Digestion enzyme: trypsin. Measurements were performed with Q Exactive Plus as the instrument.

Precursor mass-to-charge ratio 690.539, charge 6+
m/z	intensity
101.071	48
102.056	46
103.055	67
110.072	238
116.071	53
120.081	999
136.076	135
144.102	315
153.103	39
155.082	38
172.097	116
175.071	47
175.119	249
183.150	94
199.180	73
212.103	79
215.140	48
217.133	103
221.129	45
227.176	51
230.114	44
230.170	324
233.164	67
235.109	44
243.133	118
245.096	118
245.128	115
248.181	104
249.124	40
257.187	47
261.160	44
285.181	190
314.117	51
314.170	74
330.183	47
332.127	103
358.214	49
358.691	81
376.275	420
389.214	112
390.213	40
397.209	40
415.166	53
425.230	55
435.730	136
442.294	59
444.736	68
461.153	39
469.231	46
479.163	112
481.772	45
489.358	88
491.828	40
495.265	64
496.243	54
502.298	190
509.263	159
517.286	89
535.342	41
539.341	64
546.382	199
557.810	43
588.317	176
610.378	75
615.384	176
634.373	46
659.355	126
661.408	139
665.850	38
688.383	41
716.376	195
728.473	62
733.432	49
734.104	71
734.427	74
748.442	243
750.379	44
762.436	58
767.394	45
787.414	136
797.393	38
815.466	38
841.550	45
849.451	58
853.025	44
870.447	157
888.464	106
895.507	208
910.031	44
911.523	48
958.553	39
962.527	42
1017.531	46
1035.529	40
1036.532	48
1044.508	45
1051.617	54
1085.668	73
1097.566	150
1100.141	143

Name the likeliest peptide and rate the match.
- [TMT6plex]-GTEAAGATFLEAIPM[Oxidation]SM[Oxidation]PPSVDFNK[TMT6plex]PFLIIIVDR: secure

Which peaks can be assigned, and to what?
175.12: y1; 389.21: y3; 502.30: y4; 615.38: y5; 728.47: y6; 841.55: y7; 1085.67: y9; 910.03: y13 2+; 1051.62: y16 2+; 1100.14: y17 2+; 517.29: b3; 588.32: b4; 659.36: b5; 716.38: b6; 787.41: b7; 888.46: b8; 1035.53: b9; 870.45: b8-H2O; 1017.53: b9-H2O; 688.38: a6; 212.10: internal GAT-H2O; 230.11: internal GAT; 314.12: internal PM[Oxidation]S-H2O; 314.17: internal LEA; 332.13: internal PM[Oxidation]S; 358.21: internal PFL; 479.16: internal PM[Oxidation]SM[Oxidation]; 496.24: internal PPSVD; 102.06: imm(E); 120.08: imm(F); 230.17: whole tag; 1036.53: b9 isotope

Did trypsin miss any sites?
None.

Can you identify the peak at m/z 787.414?
m/z 787.414 is due to b7, that is, the first 7 residues (GTEAAGA), charge 1+.

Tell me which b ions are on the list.
b3, b4, b5, b6, b7, b8 and b9.

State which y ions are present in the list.
y1, y3, y4, y5, y6, y7, y9, y13, y16 and y17.